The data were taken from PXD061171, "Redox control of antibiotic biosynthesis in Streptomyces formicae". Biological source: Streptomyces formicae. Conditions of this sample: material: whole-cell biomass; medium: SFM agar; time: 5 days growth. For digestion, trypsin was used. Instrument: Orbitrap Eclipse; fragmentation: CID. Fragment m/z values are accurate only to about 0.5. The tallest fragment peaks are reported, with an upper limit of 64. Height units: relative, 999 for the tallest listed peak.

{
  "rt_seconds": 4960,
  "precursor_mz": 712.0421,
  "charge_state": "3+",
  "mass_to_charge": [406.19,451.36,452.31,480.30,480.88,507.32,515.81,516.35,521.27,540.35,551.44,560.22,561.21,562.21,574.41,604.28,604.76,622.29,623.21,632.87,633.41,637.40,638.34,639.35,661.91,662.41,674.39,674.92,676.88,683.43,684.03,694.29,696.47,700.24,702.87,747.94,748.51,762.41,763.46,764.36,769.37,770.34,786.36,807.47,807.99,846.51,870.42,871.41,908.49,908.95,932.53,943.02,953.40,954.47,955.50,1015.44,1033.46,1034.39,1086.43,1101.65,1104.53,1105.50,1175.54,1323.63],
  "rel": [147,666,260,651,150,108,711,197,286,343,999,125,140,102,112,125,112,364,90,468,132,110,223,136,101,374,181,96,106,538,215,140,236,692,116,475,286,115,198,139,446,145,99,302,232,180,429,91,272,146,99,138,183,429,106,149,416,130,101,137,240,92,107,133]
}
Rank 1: (+304.21)-VGLTGNLAAYTFTDSSGR
Reliability: 99%
Molecular formula: C87[13C]7H149N23[15N]2O31 | Monoisotopic mass: 2133.1027 Da | Precursor error: +0.8 ppm | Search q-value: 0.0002 | Protein match: Neopullulanase / Maltodextrin glucosidase (KY5_2221c, A0A291Q692) | Neutral mass: 2133.104 Da
Fragment ions: 406.19 -> y4, 521.27 -> y5, 622.29 -> y6, 769.37 -> y7, 870.42 -> y8, 1033.46 -> y9, 1104.53 -> y10, 1175.54 -> y11, 574.41 -> b3, 846.51 -> b6, 1101.65 -> b9, 551.44 -> b9²⁺, 632.87 -> b10²⁺, 683.43 -> b11²⁺, 807.47 -> b13²⁺, 908.49 -> b15²⁺, 604.28 -> y6-H2O, 1015.44 -> y9-H2O, 674.39 -> b11-H2O²⁺, 747.94 -> b12-H2O²⁺, 943.02 -> b16-H2O²⁺, 623.21 -> y6 M+1, 770.34 -> y7 M+1, 871.41 -> y8 M+1, 1034.39 -> y9 M+1, 1105.50 -> y10 M+1